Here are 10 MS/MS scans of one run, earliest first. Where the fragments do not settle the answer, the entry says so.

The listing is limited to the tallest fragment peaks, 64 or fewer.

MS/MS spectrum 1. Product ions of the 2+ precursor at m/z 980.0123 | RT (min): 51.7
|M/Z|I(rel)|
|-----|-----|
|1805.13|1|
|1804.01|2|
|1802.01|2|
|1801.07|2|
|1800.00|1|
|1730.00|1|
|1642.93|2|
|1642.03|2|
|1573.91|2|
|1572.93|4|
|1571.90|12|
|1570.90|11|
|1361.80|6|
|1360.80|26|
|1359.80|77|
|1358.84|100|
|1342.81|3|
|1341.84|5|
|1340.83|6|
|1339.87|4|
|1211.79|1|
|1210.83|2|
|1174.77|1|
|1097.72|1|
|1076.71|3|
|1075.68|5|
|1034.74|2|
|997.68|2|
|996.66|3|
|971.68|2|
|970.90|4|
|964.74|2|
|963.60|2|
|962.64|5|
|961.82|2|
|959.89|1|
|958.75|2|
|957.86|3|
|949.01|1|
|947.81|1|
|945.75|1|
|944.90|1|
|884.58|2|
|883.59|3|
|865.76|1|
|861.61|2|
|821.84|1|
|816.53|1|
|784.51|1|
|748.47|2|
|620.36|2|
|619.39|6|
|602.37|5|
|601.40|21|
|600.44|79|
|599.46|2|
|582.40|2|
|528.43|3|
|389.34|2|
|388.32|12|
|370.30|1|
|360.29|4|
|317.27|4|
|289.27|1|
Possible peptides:
- [TMT6plex]-SAPDPSVITLENSWGR with an M+1 precursor, secure
Mods: a TMT 6/10/11-plex tag on the N-terminus | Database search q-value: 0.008
Matched peaks: a1 (289.27); b1 (317.27); a2 (360.29); b2-H2O (370.30); b2 (388.32); b2 isotope (389.34); b4-H2O (582.40); b4 (600.44); y5 (619.39); y5 isotope (620.36); y6 (748.47); b6 (784.51); b7 (883.59); b7 isotope (884.58); y8 (962.64); y8 isotope (963.60); b8 (996.66); b8 isotope (997.68); y9 (1075.68); y9 isotope (1076.71); b9 (1097.72); b10 (1210.83); b10 isotope (1211.79); b11 (1339.87); y12-H2O (1340.83); y12 (1358.84); y12 isotope (1359.80); y14 (1570.90); y14 isotope (1571.90)

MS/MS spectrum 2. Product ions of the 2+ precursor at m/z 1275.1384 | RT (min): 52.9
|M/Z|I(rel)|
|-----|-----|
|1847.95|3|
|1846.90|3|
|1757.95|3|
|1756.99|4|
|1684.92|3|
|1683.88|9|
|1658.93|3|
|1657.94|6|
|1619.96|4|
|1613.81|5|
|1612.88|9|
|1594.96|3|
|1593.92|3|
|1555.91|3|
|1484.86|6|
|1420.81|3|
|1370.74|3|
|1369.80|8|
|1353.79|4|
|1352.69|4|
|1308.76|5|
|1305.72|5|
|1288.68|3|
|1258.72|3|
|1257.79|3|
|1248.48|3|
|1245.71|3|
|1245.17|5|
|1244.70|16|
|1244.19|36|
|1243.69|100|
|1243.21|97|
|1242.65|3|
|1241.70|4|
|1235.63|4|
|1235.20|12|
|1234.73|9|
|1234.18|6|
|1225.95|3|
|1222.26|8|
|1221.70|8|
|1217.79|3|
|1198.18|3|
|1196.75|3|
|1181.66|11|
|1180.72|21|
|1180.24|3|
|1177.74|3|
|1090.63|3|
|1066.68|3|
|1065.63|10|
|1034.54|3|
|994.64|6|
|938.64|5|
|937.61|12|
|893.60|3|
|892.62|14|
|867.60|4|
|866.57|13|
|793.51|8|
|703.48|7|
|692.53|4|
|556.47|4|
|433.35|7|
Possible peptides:
- [TMT6plex]-VINFYAGAN[Deamidated]QSM[Oxidation]N[Deamidated]VTC[Carbamidomethyl]VGK[TMT6plex], secure
Mods: a TMT 6/10/11-plex tag on the N-terminus, deamidation on N9, oxidation on M12, deamidation on N13, carbamidomethylation on C16 and a TMT 6/10/11-plex tag on K19 | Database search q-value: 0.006
Matched peaks: y2 (433.35); b3 (556.47); y4 (692.53); b4 (703.48); y5 (793.51); b5 (866.57); b5 isotope (867.60); y6 (892.62); y6 isotope (893.60); b6 (937.61); b6 isotope (938.64); b7 (994.64); b8 (1065.63); b8 isotope (1066.68); b9 (1180.72); b9 isotope (1181.66); y9 (1241.70); y9 isotope (1242.65); b10 (1308.76); y10-NH3 (1352.69); y10 (1369.80); y10 isotope (1370.74); y11 (1484.86); y12 (1555.91); y13 (1612.88); y13 isotope (1613.81); b13 (1657.94); b13 isotope (1658.93); y14 (1683.88); y14 isotope (1684.92); b14 (1756.99); b14 isotope (1757.95); y15 (1846.90); y15 isotope (1847.95)

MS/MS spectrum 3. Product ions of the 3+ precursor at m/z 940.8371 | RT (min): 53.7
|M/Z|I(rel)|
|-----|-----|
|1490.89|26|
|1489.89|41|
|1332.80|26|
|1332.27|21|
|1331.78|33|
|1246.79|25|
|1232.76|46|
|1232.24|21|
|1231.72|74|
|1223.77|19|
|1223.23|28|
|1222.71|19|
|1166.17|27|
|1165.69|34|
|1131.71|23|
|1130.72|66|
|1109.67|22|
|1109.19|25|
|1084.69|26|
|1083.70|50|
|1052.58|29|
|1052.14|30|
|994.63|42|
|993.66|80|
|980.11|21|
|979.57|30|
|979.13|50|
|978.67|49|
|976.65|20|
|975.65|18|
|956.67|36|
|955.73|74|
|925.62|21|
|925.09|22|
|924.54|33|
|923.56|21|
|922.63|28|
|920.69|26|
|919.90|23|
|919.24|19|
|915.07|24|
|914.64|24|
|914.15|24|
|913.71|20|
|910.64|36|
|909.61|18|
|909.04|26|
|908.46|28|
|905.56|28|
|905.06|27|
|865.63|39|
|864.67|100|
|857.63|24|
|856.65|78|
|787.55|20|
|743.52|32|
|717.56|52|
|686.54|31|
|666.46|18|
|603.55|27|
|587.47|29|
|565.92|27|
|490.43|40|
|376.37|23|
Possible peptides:
- [TMT6plex]-QTQVGIVQYGAN[Deamidated]VTHEFNLNK[TMT6plex] with an M+1 precursor, probable
Mods: a TMT 6/10/11-plex tag on the N-terminus, deamidation on N12 and a TMT 6/10/11-plex tag on K21
Matched peaks: y1 (376.37); y2 (490.43); y7++ (565.92); b3 (587.47); y3 (603.55); b4 (686.54); y4 (717.56); b5 (743.52); y12++ (787.55); b6 (856.65); b6 isotope (857.63); y5 (864.67); y5 isotope (865.63); b15-H2O++ (905.06); b15++ (914.15); b7 (955.73); b7 isotope (956.67); y6-H2O (975.65); y6-NH3 (976.65); b16++ (978.67); y6 (993.66); y6 isotope (994.63); b17++ (1052.14); b8 (1083.70); b8 isotope (1084.69); b18++ (1109.19); y7 (1130.72); y7 isotope (1131.71); b19++ (1165.69); b20++ or y20-H2O++ (1222.71); y8 (1231.72); b9 (1246.79); b12 (1489.89); b12 isotope (1490.89)

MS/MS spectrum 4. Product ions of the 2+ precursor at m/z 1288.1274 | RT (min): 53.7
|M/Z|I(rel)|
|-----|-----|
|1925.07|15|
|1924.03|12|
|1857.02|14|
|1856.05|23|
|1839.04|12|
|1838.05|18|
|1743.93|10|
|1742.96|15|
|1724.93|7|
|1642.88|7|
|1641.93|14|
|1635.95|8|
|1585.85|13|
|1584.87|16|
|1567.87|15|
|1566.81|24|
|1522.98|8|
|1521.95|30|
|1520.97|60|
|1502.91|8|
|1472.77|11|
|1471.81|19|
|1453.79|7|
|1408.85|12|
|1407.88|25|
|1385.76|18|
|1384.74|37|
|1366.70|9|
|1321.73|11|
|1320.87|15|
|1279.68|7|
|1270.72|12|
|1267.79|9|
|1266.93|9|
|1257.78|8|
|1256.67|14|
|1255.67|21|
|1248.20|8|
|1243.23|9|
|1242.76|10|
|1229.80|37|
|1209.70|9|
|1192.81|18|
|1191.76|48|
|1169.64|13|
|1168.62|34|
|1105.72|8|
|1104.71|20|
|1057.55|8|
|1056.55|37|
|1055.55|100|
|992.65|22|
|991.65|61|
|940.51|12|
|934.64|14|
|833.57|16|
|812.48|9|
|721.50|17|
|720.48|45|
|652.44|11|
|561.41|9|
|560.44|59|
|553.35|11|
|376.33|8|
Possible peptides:
- [TMT6plex]-YC[Carbamidomethyl]VC[Carbamidomethyl]QN[Deamidated]LSESLGTLC[Carbamidomethyl]PSK[TMT6plex], secure
Mods: a TMT 6/10/11-plex tag on the N-terminus, carbamidomethylation on C2, carbamidomethylation on C4, deamidation on N6, carbamidomethylation on C15 and a TMT 6/10/11-plex tag on K18 | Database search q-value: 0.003
Matched peaks: y1 (376.33); b2 (553.35); y3 (560.44); y3 isotope (561.41); b3 (652.44); y4 (720.48); y4 isotope (721.50); b4 (812.48); y5 (833.57); y6 (934.64); b5 (940.51); y7 (991.65); y7 isotope (992.65); b6 (1055.55); b6 isotope (1056.55); y8 (1104.71); y8 isotope (1105.72); b7 (1168.62); b7 isotope (1169.64); y9 (1191.76); y9 isotope (1192.81); b8 (1255.67); b8 isotope (1256.67); y10 (1320.87); y10 isotope (1321.73); b9-H2O (1366.70); b9 (1384.74); b9 isotope (1385.76); y11 (1407.88); y11 isotope (1408.85); b10-H2O (1453.79); b10 (1471.81); b10 isotope (1472.77); y12-H2O (1502.91); y12 (1520.97); y12 isotope (1521.95); b11-H2O (1566.81); b11-H2O isotope (1567.87); b11 (1584.87); b11 isotope (1585.85); y13 (1635.95); b12 (1641.93); b12 isotope (1642.88); b13-H2O (1724.93); b13 (1742.96); b13 isotope (1743.93); b14-H2O (1838.05); b14-H2O isotope (1839.04); b14 (1856.05); b14 isotope (1857.02); y15 (1924.03); y15 isotope (1925.07)

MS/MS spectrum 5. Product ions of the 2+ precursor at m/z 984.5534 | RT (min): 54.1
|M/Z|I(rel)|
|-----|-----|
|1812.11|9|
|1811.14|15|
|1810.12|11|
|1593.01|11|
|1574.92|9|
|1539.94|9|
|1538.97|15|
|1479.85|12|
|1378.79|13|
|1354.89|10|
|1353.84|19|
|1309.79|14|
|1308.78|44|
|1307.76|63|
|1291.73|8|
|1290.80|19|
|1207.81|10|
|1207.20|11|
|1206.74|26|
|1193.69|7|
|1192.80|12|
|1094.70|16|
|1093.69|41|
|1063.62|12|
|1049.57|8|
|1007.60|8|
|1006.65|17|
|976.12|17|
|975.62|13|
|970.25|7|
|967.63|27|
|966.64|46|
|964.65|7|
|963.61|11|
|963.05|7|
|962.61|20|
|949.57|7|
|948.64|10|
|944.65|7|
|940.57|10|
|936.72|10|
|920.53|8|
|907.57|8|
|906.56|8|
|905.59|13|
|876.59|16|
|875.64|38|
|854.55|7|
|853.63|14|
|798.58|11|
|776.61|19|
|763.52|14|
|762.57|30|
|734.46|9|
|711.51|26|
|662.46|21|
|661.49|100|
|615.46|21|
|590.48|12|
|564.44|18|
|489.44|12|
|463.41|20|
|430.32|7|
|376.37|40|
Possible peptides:
- [TMT6plex]-SLGQFLSTEN[Deamidated]ATIK[TMT6plex], secure
Mods: a TMT 6/10/11-plex tag on the N-terminus, deamidation on N10 and a TMT 6/10/11-plex tag on K14 | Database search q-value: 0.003
Matched peaks: y1 (376.37); b2 (430.32); y2 (489.44); y3 (590.48); b4 (615.46); y4 (661.49); y4 isotope (662.46); a5 (734.46); b5 (762.57); b5 isotope (763.52); y5 (776.61); b6 (875.64); b6 isotope (876.59); y6 (905.59); y6 isotope (906.56); b7-H2O (944.65); b7 (962.61); precursor-H2O++ (975.62); y7 (1006.65); y7 isotope (1007.60); b8 (1063.62); y8 (1093.69); y8 isotope (1094.70); b9 (1192.80); b9 isotope (1193.69); y9 (1206.74); b10-NH3 (1290.80); b10-NH3 isotope (1291.73); b10 (1307.76); b10 isotope (1308.78); y10 (1353.84); y10 isotope (1354.89); b11 (1378.79); b12 (1479.85); y12 (1538.97); y12 isotope (1539.94); b13-H2O (1574.92); b13 (1593.01)

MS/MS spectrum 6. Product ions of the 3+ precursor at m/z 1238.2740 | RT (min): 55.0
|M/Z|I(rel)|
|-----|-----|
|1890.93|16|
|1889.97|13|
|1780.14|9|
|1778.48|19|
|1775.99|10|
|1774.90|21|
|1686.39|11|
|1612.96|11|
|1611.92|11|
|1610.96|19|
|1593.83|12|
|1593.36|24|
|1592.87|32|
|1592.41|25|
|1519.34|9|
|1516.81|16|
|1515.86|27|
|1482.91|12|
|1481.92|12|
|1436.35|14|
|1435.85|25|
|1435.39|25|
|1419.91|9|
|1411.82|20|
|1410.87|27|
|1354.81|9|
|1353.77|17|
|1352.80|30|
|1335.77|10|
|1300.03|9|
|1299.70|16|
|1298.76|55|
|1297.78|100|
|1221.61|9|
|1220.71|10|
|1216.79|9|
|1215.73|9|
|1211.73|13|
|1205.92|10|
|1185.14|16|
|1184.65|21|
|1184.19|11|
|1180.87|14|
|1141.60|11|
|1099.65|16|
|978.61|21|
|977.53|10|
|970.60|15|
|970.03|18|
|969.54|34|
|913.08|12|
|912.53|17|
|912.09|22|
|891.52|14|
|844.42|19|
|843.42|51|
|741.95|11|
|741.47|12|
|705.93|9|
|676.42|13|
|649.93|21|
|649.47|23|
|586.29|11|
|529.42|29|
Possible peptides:
- [TMT6plex]-IAN[Deamidated]FSQSC[Carbamidomethyl]TLYSGDDLVEALPK[TMT6plex]PC[Carbamidomethyl]PGC[Carbamidomethyl]PR with an M+1 precursor, probable
Mods: a TMT 6/10/11-plex tag on the N-terminus, deamidation on N3, carbamidomethylation on C8, a TMT 6/10/11-plex tag on K22, carbamidomethylation on C24 and carbamidomethylation on C27
Matched peaks: b3 (529.42); y5 (586.29); y9++ (649.47); b4 (676.42); y10++ (705.93); y11++ (741.47); y7 (843.42); y7 isotope (844.42); b6 (891.52); y14++ (912.09); y15++ (969.54); b7 (978.61); y19++ (1180.87); a9 (1211.73); y9 (1297.78); y9 isotope (1298.76); b10-NH3 (1335.77); b10 (1352.80); b10 isotope (1353.77); y10 (1410.87); y10 isotope (1411.82); b22++ (1435.39); y11 (1481.92); y11 isotope (1482.91); b11 (1515.86); b11 isotope (1516.81); y26++ (1592.41); y12 (1610.96); y12 isotope (1611.92); b14 (1774.90); b14 isotope (1775.99); b15 (1889.97); b15 isotope (1890.93)

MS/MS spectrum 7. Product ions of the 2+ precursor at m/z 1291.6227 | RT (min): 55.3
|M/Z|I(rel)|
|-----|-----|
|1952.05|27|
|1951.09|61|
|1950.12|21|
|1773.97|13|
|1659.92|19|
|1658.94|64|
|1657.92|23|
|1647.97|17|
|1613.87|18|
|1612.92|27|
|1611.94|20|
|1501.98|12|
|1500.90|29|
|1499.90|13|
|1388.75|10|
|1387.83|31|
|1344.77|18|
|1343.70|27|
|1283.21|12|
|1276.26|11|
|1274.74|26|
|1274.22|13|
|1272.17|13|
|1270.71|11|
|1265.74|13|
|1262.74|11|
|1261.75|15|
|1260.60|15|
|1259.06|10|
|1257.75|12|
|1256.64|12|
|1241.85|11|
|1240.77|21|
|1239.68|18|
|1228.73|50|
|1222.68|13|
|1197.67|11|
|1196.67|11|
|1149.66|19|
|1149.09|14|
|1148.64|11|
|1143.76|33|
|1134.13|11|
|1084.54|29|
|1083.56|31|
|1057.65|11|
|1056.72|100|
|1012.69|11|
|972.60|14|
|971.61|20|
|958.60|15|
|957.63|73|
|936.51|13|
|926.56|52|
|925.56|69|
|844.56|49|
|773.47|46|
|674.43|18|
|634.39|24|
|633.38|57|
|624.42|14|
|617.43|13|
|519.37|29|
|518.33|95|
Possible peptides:
- [TMT6plex]-SHGLWN[Deamidated]NTVFIFSTDN[Deamidated]GGQTR, probable
Mods: a TMT 6/10/11-plex tag on the N-terminus, deamidation on N6 and deamidation on N16 | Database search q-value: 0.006
Matched peaks: y5 (518.33); y5 isotope (519.37); b4 (624.42); y6 (633.38); y6 isotope (634.39); b6 (925.56); b6 isotope (926.56); y9 (936.51); y10 (1083.56); y11 (1196.67); b9-NH3 (1222.68); b9 (1239.68); y12 (1343.70); y12 isotope (1344.77); b11 (1499.90); y15 (1657.92); b15 (1950.12)

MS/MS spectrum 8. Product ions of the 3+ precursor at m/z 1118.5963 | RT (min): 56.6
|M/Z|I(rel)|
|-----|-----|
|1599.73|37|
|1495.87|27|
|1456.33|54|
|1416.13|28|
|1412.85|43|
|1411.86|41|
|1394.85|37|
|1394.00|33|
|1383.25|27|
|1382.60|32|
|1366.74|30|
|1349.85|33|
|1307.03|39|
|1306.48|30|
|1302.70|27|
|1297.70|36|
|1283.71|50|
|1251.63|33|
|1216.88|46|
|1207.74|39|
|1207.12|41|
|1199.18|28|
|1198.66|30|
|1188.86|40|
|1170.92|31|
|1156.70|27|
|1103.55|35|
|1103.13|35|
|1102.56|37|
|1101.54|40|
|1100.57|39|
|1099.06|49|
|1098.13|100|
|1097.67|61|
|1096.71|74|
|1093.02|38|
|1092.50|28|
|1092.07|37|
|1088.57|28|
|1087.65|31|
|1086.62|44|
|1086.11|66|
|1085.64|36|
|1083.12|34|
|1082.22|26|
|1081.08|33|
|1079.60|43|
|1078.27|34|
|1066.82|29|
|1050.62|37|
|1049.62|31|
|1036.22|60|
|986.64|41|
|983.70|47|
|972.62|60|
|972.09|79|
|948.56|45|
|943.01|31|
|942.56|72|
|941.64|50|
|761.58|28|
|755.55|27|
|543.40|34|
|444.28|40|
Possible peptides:
- [TMT6plex]-VDVIVAN[Deamidated]LTVTDK[TMT6plex]DQPHTPAWNAAYR, probable
Mods: a TMT 6/10/11-plex tag on the N-terminus, deamidation on N7 and a TMT 6/10/11-plex tag on K13 | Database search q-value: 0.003
Matched peaks: b2 (444.28); b3 (543.40); b5 (755.55); y18-H2O+++ (761.58); b7 (941.64); y14++ (942.56); y8 (948.56); b14++ (972.09); b15++ (1036.22); y9 (1049.62); y16++ (1050.62); y19++ (1207.12); y11 (1283.71); y22++ (1349.85); y12 (1411.86); y12 isotope (1412.85)

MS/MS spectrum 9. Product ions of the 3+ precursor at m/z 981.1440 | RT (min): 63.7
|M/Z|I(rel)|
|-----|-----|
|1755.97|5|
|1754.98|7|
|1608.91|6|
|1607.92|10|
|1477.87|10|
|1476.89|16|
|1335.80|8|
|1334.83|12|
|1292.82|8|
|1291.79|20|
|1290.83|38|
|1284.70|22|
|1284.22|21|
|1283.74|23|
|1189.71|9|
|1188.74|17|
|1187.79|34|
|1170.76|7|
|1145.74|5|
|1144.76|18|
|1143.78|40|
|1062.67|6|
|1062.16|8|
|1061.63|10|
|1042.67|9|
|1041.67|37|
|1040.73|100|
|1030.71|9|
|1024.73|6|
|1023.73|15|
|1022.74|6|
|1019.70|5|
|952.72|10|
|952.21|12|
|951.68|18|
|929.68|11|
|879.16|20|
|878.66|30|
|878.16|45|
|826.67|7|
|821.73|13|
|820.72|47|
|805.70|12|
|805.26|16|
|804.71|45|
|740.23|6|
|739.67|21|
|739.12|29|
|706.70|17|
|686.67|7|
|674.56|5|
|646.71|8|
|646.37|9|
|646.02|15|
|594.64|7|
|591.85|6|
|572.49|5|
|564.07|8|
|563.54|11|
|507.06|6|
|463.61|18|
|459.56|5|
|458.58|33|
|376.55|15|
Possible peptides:
- [TMT6plex]-EVPMN[Deamidated]QTLFGEMFFGYNN[Deamidated]QSK[TMT6plex], uncertain
- [TMT6plex]-EVPMNQ[Deamidated]TLFGEMFFGYNN[Deamidated]QSK[TMT6plex], outside chance
- [TMT6plex]-EVPMN[Deamidated]QTLFGEMFFGYN[Deamidated]NQSK[TMT6plex], outside chance
- [TMT6plex]-EVPMN[Deamidated]QTLFGEMFFGYNNQ[Deamidated]SK[TMT6plex], outside chance
Localization is not certain.
Matched peaks under the best match: y1 (376.55); b2 (458.58); b2 isotope (459.56); y2 (463.61); b8++ (572.49); y8++ (594.64); b9++ (646.02); b10++ (674.56); b4 (686.67); y4 (706.70); b11++ (739.12); b12++ (804.71); y5 (820.72); y5 isotope (821.73); y12++ (826.67); b13++ (878.16); b6 (929.68); b14++ (951.68); y7-H2O (1022.74); y7-NH3 (1023.73); y7-NH3 isotope (1024.73); b7 (1030.71); y7 (1040.73); y7 isotope (1041.67); b16++ (1061.63); b8 (1143.78); b8 isotope (1144.76); y8-NH3 (1170.76); y8 (1187.79); y8 isotope (1188.74); b9 (1290.83); b9 isotope (1291.79); y9 (1334.83); y9 isotope (1335.80); b11 (1476.89); b11 isotope (1477.87); b12 (1607.92); b12 isotope (1608.91); b13 (1754.98); b13 isotope (1755.97)

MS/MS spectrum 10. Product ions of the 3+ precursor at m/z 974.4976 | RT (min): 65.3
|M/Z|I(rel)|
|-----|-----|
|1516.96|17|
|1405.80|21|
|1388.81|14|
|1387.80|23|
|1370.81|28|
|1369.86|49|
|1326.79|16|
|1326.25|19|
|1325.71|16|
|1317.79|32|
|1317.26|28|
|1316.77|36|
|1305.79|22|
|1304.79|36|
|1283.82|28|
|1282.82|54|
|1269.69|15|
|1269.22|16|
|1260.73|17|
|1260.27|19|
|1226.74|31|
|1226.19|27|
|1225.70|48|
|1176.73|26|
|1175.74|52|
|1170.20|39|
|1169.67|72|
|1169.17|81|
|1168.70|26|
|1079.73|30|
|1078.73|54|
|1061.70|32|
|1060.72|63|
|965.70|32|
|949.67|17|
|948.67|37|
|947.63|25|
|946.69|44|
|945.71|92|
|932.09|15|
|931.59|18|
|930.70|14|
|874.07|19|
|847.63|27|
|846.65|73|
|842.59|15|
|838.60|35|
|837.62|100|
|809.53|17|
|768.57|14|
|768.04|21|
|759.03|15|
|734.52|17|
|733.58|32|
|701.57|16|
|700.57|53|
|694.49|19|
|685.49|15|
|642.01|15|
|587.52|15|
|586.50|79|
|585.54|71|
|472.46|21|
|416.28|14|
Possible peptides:
- [TMT6plex]-LQDFLVDN[Deamidated]ETFSGFLQHN[Deamidated]LSLPR, secure
Mods: a TMT 6/10/11-plex tag on the N-terminus, deamidation on N8 and deamidation on N18 | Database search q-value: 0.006
Matched peaks: y4 (472.46); y5 (585.54); b3 (586.50); b3 isotope (587.52); y11++ (642.01); y12++ (685.49); y6 (700.57); y6 isotope (701.57); b4 (733.58); b4 isotope (734.52); y13++ (759.03); b11-H2O++ (768.04); y14++ (809.53); y7 (837.62); y7 isotope (838.60); b5 (846.65); b5 isotope (847.63); y15++ (874.07); y16++ (931.59); b6 (945.71); b6 isotope (946.69); y8-NH3 (948.67); y8-NH3 isotope (949.67); y8 (965.70); b7 (1060.72); b7 isotope (1061.70); y9 (1078.73); y9 isotope (1079.73); y20++ (1168.70); b8 (1175.74); b8 isotope (1176.73); b19++ or y10 (1225.70); b20-H2O++ (1260.27); b20++ (1269.22); y11 (1282.82); y11 isotope (1283.82); b9 (1304.79); b9 isotope (1305.79); b21-H2O++ (1316.77); b21++ (1325.71); y12 (1369.86); y12 isotope (1370.81); b10-H2O (1387.80); b10 (1405.80); y13 (1516.96)

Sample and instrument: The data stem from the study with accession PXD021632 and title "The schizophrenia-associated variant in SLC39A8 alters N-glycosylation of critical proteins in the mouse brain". The study asks whether the schizophrenia-associated A391T variant of the manganese transporter SLC39A8 changes protein N-glycosylation in the brain, using homozygous knock-in mice compared with wild type. Cortex N-glycopeptides from several mice were enriched, TMT-labelled, pooled and fractionated by high-pH reversed phase. These runs are fractions of one multiplexed pool. Cortex lysed in SDS, S-trap tryptic digestion, N-glycopeptide enrichment by HILIC and multi-lectin (ConA, WGA, RCA120), PNGase F deglycosylation, TMT 10-plex labelling, high-pH fractionation into 15 fractions, Orbitrap Fusion Lumos LC-MS/MS. Recorded for this sample: organism: Mus musculus; material: cerebral cortex; time: adult; extract: N-glycopeptides (HILIC and multi-lectin enrichment, PNGase F deglycosylated); fraction: 11. The proteins underwent trypsin digestion. Note that the data were acquired on Orbitrap Fusion Lumos with CID fragmentation. MS2 resolution: low (0.5 m/z tolerance).